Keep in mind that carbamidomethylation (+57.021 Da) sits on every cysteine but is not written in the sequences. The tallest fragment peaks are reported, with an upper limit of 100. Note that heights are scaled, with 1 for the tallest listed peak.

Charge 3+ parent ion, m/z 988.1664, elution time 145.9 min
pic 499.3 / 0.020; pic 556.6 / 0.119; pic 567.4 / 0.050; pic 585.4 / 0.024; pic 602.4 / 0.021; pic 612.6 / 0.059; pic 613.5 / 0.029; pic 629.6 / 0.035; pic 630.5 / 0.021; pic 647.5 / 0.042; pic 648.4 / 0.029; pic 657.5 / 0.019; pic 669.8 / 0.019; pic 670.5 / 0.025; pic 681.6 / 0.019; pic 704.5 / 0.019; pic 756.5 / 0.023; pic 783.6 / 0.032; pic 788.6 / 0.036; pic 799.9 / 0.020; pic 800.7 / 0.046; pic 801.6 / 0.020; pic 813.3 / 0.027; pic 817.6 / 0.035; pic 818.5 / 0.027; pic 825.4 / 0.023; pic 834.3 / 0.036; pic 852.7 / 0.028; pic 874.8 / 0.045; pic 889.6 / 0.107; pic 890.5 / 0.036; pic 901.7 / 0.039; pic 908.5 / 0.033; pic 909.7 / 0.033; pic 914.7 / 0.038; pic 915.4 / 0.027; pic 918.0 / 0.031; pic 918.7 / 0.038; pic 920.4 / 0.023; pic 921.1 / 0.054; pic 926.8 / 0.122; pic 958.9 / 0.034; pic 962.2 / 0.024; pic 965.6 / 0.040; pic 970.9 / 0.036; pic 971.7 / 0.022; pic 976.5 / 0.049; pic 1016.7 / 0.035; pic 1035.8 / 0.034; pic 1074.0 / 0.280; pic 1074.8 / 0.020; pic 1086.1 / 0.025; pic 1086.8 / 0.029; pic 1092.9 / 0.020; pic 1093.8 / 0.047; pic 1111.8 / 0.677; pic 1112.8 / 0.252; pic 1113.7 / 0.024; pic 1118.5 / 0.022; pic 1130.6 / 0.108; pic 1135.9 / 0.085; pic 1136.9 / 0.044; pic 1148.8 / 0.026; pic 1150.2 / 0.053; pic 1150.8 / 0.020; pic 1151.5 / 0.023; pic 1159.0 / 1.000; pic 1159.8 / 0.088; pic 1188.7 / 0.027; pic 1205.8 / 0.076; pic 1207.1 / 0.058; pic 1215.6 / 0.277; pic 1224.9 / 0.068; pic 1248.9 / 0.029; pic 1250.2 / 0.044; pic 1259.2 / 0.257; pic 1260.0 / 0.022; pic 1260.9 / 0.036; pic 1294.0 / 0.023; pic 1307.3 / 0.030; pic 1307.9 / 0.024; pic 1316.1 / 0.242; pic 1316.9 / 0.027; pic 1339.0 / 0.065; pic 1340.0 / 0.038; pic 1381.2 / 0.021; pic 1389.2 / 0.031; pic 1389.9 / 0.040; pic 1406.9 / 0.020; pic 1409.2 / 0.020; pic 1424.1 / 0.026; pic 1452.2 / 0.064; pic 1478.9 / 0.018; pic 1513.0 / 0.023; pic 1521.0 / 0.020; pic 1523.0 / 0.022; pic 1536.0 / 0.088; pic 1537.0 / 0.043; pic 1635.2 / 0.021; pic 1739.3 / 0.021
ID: ANFNSLGLDDTYEALNIPIEDFHLIK
Match probability: 0.99
Elemental formula: C135H204N32O43 | Precursor error: +0.5 ppm | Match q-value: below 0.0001 | Protein's organism: Staphylococcus aureus | Order not shown by the fragments: A1-F3, N4-S5, D9-T11, Y12-E13, A14-L15, P18-I19, E20-D21, F22-K26
Matched peaks: 556.6 is y_9^2, 647.5 is b_6, 657.5 is y_5, 704.5 is b_7, 817.6 is b_8, 901.7 is y_7, 926.8 is b_17^2 or y_24^3, 1074.0 is y_18^2, 1111.8 is y_9, 1112.8 is y_9 M+1, 1130.6 is y_19^2 or b_11-H2O, 1148.8 is b_11, 1159.0 is y_20^2, 1215.6 is y_21^2, 1224.9 is y_10, 1316.1 is y_23^2, 1339.0 is y_11, 1340.0 is y_11 M+1, 1523.0 is y_13

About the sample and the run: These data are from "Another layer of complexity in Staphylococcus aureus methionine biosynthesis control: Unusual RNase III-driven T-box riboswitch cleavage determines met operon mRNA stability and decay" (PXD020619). Species of origin: Staphylococcus aureus subsp. aureus str. Newman. Sample conditions: strain: Newman; material: cells; medium: chemically defined medium without methionine; treatment: methionine addition after methionine deprivation; dose: 10 mM methionine; time: 60 min after methionine addition; method: Orbitrap Elite, label-free. Digestion protease: trypsin. Peptide fragmentation: CID. Fragment m/z values are accurate only to about 0.5.